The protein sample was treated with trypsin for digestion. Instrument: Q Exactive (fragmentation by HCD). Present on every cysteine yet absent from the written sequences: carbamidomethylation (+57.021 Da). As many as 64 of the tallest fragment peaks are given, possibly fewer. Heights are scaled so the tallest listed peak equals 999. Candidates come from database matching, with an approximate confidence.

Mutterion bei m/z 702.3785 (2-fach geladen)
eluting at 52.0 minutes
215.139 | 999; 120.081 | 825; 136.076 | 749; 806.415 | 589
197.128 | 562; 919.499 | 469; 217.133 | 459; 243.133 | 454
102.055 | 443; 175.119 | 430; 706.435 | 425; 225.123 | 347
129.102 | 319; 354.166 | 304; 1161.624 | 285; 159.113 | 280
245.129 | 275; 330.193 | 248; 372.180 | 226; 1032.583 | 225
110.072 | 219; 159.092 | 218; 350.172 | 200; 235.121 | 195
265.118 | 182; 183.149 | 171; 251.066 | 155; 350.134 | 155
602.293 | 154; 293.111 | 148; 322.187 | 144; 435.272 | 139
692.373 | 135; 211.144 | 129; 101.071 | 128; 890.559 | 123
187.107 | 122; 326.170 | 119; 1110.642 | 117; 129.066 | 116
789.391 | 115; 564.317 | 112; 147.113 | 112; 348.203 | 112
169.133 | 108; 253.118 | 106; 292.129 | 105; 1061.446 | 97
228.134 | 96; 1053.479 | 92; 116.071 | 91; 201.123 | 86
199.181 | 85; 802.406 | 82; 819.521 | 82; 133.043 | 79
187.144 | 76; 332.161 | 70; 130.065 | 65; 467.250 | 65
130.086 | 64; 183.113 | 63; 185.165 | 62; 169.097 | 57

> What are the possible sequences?
* EIEILNQEIFR (secure)

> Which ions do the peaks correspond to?
imm Q (101.071), a1 (102.055), imm F (120.081), y1 (175.119), a2 (215.139), b2-H2O (225.123), internal LN (228.134), b2 (243.133), y2 (322.187), b3-H2O (354.166), b3 (372.180), y3 (435.272), b4-H2O (467.250), y4 (564.317), y5 (692.373), y6-NH3 (789.391), y6 (806.415), y7 (919.499), y8 (1032.583), y9 (1161.624)

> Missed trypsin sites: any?
Zero.